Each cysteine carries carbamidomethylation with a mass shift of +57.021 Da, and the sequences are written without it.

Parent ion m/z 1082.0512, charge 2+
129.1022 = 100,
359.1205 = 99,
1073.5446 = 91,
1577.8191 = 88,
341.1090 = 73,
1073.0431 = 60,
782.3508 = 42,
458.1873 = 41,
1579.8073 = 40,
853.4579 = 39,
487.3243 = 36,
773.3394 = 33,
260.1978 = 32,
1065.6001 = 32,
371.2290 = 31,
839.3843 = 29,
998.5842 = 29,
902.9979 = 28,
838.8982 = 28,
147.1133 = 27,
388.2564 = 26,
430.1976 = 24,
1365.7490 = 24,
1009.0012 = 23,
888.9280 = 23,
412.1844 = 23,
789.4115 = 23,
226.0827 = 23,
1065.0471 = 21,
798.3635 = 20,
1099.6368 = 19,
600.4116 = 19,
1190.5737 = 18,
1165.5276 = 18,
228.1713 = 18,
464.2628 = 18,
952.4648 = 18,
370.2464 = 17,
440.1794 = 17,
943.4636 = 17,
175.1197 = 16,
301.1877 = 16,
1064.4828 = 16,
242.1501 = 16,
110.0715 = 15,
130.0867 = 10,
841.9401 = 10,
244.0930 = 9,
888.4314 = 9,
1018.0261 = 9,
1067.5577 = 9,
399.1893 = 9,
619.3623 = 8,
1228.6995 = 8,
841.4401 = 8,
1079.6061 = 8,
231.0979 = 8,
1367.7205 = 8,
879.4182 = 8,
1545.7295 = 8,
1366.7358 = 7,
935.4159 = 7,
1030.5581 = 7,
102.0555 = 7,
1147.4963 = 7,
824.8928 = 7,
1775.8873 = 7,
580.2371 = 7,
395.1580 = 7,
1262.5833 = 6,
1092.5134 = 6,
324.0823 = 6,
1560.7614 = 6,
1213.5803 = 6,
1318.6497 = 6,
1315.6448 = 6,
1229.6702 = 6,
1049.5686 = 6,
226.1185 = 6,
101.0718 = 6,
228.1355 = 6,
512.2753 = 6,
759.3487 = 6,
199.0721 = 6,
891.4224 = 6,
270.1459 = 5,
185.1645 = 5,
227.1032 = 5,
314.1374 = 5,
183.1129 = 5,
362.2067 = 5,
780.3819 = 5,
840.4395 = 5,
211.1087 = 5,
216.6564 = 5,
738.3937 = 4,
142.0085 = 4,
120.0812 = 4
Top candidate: ENDVKPDHETPATEIVQLK
ID confidence: 99%
Alternative assignments: none
PTMs: none | Chemical formula: C93H151N25O34 | Calculated mass: 2162.0855 Da | Precursor error: +1.1 ppm | Intensity explained: 74% | Source protein: Pleckstrin homology domain-containing family A member 5 (PLEKHA5, Q9HAU0) | Protein positions: 965-983 | Taxon: Homo sapiens
Matched peaks: y1 +K at 147.1133, y2 +L at 260.1978, y3 +Q at 388.2564, y4 +V at 487.3243, y5 +I at 600.4116, y9 at 998.5842, y10 +T at 1099.6368, y11 +E at 1228.6995, y12 +H at 1365.7490, y14 +PD at 1577.8191, y14++ at 789.4115, y15++ +K at 853.4579, y16++ +V at 902.9979, b2 +EN at 244.0930, b3 +D at 359.1205, b4 +V at 458.1873, b7 +KPD at 798.3635, b8 +H at 935.4159, b9 +E at 1064.4828, b10 +T at 1165.5276, b11 +P at 1262.5833, b14++ +ATE at 782.3508, b15++ +I at 838.8982, b16++ +V at 888.4314, b17++ +Q at 952.4648, b18++ +L at 1009.0012, y1-H2O at 129.1022, y1-NH3 at 130.0867, y3-H2O at 370.2464, y3-NH3 at 371.2290, b2-H2O at 226.0827, b3-H2O at 341.1090, b4-H2O at 440.1794, b10-H2O at 1147.4963, b14-H2O++ at 773.3394, b16-H2O++ at 879.4182, b17-H2O++ at 943.4636, a1 at 102.0555, a4 at 430.1976, parent-H2O++ at 1073.0431, parent-NH3++ at 1073.5446, int. VQ at 228.1355, int. VK at 228.1713, int. ET at 231.0979, int. QL at 242.1501, int. TPA at 270.1459, int. ETPA at 399.1893, int. PATEI at 512.2753, int. PDHET at 580.2371, imm(Q) at 101.0718, imm(H) at 110.0715

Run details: Sample: Homo sapiens. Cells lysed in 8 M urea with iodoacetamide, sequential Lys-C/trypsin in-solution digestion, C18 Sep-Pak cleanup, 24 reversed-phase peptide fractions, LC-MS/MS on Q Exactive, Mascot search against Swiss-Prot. Experimental condition: run type: fraction series; strain: HCCLM3; material: cells; health: hepatocellular carcinoma; method: Q Exactive, data-dependent LC-MS/MS. The technique used to fragment the peptides was HCD.